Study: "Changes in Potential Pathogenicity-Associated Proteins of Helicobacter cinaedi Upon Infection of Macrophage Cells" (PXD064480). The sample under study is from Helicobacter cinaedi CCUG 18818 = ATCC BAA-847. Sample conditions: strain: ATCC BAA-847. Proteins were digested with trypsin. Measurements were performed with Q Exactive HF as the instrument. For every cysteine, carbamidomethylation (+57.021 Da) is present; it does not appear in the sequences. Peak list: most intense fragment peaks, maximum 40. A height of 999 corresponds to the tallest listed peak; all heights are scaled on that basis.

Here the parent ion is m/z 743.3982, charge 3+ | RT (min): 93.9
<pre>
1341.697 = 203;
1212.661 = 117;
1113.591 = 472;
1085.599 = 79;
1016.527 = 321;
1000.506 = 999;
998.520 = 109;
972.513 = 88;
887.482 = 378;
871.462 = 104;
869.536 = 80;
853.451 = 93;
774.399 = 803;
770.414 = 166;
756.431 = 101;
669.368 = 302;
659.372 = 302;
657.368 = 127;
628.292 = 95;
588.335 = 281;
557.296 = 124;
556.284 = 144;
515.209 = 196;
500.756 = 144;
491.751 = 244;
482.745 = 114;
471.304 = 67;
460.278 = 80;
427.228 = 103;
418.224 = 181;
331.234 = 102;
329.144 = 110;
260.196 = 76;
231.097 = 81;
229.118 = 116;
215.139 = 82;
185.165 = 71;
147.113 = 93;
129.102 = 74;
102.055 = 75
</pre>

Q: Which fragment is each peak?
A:
147.11	y1 +K
260.20	y2 +I
331.23	y3 +A
460.28	y4 +E
588.34	y6 +GA
659.37	y7 +A
774.40	y8 +N(+0.98)
887.48	y9 +I
1016.53	y10 +E
556.28	b5
669.37	b6 +I
770.41	b7 +T
871.46	b8 +T
1000.51	b9 +E
500.76	b9++
1113.59	b10 +L
557.30	b10++
1212.66	b11 +V
1341.70	b12 +E
129.10	y1-H2O
998.52	y10-H2O
853.45	b8-H2O
427.23	b8-H2O++
491.75	b9-H2O++
972.51	a9
1085.60	a10
215.14	int(IT)
229.12	int(VE)
231.10	int(TE)
329.14	int(QEA)
102.06	Imm-E

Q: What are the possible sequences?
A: ARQEAITTELVEIN(+0.98)AGAEAIK
How sure: 0.99

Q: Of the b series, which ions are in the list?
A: b5, b6, b7, b8, b9, b10, b11 and b12.

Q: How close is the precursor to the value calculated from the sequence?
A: That is an error of +1.4 ppm, since the calculated m/z is 743.3971.

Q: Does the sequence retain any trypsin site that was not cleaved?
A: The number of missed sites is 1: after R2.

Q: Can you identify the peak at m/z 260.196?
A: Identity of m/z 260.196: y2 - the last 2 residues (IK), charge 1+.